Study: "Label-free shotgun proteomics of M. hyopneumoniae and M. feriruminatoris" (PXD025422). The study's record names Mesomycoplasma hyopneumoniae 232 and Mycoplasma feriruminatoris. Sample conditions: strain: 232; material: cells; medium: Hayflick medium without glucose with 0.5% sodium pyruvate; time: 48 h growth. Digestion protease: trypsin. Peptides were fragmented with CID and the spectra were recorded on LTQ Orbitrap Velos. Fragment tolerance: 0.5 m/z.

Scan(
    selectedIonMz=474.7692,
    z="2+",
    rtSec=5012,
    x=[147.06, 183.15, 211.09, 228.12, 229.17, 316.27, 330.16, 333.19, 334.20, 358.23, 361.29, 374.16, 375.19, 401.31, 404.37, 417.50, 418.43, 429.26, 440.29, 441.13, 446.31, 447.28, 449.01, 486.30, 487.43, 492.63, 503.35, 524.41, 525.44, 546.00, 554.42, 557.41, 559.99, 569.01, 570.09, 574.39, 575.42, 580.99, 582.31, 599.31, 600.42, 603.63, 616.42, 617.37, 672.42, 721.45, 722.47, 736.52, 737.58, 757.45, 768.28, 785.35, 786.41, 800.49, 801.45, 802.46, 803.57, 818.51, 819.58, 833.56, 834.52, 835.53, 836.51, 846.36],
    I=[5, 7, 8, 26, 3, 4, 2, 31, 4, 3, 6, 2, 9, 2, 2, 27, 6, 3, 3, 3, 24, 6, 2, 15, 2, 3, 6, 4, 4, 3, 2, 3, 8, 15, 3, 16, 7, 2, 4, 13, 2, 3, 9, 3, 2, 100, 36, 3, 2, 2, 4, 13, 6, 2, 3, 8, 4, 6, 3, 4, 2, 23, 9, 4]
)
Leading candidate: LNFQLWK
Probability correct: 99%
Next best: nothing close
Modifications: none
Monoisotopic mass: 947.5229 Da
Error: +1.0 ppm
Share of listed intensity explained: 74%
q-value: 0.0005
Neutral mass: 947.524 Da
Order not fixed by the main ion series: none
Assigned peaks: 147.06: y1, 211.09: b2-NH3, 228.12: b2, 316.27: y2-NH3, 333.19: y2, 358.23: b3-NH3, 361.29: y5++, 375.19: b3, 429.26: y3-NH3, 446.31: y3, 447.28: y3 M+1, 486.30: b4-NH3, 487.43: b4-NH3 M+1, 503.35: b4, 557.41: y4-NH3, 574.39: y4, 575.42: y4 M+1, 599.31: b5-NH3, 600.42: b5-NH3 M+1, 616.42: b5, 617.37: b5 M+1, 721.45: y5, 722.47: y5 M+1, 785.35: b6-NH3, 786.41: b6-NH3 M+1, 802.46: b6, 803.57: b6 M+1, 818.51: y6-NH3, 819.58: y6-NH3 M+1, 835.53: y6, 836.51: y6 M+1